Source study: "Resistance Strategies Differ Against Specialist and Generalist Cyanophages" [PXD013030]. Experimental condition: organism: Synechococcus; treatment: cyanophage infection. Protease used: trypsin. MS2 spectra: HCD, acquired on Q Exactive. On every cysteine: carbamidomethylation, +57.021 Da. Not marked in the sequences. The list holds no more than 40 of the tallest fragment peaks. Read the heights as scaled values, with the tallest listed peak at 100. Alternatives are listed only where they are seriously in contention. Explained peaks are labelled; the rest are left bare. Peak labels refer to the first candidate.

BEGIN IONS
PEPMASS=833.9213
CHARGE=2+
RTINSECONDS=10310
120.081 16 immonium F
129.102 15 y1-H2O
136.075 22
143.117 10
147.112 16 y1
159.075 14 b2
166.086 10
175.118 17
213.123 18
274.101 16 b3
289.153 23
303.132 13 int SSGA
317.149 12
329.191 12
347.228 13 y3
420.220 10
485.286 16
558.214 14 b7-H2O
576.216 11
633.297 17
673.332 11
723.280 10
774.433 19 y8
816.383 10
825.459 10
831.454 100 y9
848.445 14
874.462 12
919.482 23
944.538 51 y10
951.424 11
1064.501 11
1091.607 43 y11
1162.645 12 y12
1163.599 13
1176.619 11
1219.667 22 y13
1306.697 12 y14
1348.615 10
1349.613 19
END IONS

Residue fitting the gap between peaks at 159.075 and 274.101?
Measured gap 115.026 versus residue mass 115.027: a match to aspartate (D).

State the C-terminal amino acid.
Residue: lysine (K).

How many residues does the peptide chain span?
18 residues in total.

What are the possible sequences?
#1 SADSSGAFIGGGELASLK [90%]